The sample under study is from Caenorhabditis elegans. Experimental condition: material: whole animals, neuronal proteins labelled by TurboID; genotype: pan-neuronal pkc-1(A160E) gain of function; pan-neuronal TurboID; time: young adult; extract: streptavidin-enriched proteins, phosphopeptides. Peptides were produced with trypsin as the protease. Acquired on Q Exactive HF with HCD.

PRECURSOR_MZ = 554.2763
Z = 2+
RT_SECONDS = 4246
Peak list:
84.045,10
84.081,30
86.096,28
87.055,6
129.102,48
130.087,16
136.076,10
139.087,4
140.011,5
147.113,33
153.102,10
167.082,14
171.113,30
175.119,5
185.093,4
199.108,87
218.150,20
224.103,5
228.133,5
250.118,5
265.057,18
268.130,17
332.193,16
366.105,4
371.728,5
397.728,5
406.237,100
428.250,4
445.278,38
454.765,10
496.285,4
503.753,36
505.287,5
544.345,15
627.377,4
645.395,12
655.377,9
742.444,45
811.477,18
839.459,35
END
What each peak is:
* 406.237 = y8-98^2+
* 199.108 = b2
* 129.102 = y1-18
* 742.444 = y7
* 445.278 = y4
* 503.753 = y9^2+
* 147.113 = y1
* 171.113 = a2
* 84.081 = imm(K-17)
* 86.096 = imm(L/I)
* 218.150 = y2
* 265.057 = PS[Phospho] internal
* 268.130 = b3-98
* 332.193 = y3
* 130.087 = y1-17
* 544.345 = y5
* 645.395 = y6
* 454.765 = y9-98^2+
* 87.055 = imm(N)
* 371.728 = y7^2+
* 505.287 = p-98^2+
* 228.133 = LN internal
* 428.250 = y4-17
* 627.377 = y6-18
* 366.105 = b3
First choice: TPS[Phospho]PTVLNAK (prob. 99%)
Formula: C45H79N12O18P
Share of listed intensity explained: 81%
Backbone bonds with an ion: 9 of 9
Observed mass: 1106.538 Da